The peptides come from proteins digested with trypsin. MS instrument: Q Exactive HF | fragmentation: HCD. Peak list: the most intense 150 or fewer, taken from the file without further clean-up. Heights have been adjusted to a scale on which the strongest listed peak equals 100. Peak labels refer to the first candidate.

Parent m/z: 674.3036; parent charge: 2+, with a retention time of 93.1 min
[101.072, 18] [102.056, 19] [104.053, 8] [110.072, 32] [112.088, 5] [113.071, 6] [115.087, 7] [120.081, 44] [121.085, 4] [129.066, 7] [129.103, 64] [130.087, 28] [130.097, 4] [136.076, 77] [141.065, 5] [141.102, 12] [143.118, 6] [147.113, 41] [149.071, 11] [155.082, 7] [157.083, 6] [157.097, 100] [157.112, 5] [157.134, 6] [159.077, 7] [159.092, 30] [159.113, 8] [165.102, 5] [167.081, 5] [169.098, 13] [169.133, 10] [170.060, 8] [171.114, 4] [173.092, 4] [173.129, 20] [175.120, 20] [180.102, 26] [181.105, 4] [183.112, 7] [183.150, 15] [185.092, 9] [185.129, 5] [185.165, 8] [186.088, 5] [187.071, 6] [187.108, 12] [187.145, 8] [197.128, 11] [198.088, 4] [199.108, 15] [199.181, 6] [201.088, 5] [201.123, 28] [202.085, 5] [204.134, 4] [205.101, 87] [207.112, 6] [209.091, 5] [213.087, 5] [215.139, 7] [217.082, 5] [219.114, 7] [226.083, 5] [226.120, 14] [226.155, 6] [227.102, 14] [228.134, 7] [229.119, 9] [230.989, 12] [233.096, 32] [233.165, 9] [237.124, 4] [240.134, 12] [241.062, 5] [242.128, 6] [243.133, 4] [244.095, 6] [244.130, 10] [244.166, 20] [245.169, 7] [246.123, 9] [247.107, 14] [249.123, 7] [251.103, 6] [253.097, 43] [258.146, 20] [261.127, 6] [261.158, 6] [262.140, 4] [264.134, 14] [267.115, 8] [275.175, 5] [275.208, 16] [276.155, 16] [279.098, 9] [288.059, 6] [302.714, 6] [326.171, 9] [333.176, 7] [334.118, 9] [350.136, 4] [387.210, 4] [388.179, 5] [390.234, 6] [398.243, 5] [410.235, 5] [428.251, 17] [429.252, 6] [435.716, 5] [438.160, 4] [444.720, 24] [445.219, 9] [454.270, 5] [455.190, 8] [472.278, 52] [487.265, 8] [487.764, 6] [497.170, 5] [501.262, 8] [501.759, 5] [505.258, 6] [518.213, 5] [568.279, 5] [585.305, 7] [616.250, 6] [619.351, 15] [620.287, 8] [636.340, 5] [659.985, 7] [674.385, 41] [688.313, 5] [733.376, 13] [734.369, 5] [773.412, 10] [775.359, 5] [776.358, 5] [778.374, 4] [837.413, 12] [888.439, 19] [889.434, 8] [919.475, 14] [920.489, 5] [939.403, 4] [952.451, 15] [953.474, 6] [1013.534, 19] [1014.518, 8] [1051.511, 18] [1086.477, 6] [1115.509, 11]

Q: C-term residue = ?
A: The residue is lysine (K).

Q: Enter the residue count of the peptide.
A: The peptide has 11 residues.

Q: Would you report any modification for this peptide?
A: Yes. Reportable: oxidation on M6.

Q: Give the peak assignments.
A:
y1 +K	147.113
y2 +E	276.155
y4 +PV	472.278
y5 +F	619.351
y7 +AM[Oxidation]	837.413
y8 +D	952.451
y9 +Y	1115.509
b2 +TM	233.096
y1-H2O	129.103
y1-NH3	130.087
y2-H2O	258.146
y4-H2O	454.270
y9-CH4SO	1051.511
a2	205.101
PVE internal	326.171
YDA internal	350.136
YDAM[Oxidation] internal	497.170
imm. E	102.056
imm. M	104.053
imm. F	120.081
imm. Y	136.076
imm. F+i	121.085

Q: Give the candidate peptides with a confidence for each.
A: TMYDAM[Oxidation]FPVEK
Chance of being right: 0.99

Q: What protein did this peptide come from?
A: cAMP-dependent protein kinase regulatory subunit (kin-2, P30625, Caenorhabditis elegans), residues 133 to 143.

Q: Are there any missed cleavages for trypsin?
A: Missed cleavages: none.